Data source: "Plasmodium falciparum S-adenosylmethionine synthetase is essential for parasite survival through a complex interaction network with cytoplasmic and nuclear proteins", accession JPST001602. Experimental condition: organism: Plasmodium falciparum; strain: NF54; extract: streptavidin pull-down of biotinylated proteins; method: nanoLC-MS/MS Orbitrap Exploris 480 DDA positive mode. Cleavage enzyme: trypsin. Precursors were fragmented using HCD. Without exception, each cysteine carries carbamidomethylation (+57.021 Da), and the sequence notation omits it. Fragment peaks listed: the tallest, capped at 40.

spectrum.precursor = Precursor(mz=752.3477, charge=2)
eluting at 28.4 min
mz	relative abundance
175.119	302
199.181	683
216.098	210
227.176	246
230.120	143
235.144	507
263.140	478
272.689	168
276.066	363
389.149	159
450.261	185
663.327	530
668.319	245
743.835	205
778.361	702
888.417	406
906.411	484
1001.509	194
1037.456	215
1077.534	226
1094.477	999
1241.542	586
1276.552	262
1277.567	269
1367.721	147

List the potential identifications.
1) VYFGMQDGSVNMR 0.90

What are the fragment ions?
{"y1+": 175.12, "a2+": 235.14, "b2+": 263.14, "y6+": 663.33, "precursor-NH3++": 743.84, "y7+": 778.36, "y8+": 906.41, "y9+": 1037.46, "y10+": 1094.48, "y11+": 1241.54}